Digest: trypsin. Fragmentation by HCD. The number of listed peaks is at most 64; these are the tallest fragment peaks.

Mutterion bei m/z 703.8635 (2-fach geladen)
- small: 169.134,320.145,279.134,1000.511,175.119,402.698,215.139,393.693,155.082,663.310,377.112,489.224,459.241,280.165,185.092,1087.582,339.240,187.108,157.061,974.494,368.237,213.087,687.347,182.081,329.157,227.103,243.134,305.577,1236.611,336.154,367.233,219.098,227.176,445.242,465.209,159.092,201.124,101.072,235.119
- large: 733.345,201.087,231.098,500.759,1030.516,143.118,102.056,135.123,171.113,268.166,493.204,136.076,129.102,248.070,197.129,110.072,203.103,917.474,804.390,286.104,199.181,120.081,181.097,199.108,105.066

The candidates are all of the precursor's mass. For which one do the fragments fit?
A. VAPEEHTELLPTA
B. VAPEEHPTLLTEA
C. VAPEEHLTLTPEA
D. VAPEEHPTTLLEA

B = VAPEEHPTLLTEA. b and y ion matches: 4 for A, 8 for B, 5 for C and 5 for D.

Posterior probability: 0.99
Matched peaks: {"imm E": 102.06, "imm H": 110.07, "a2": 143.12, "b2": 171.11, "y2-H2O": 201.09, "y2": 219.10, "b3": 268.17, "y3": 320.15, "internal EHPT": 465.21, "internal PEEH": 493.20, "b6": 663.31, "b9": 974.49, "b10": 1087.58, "y11": 1236.61}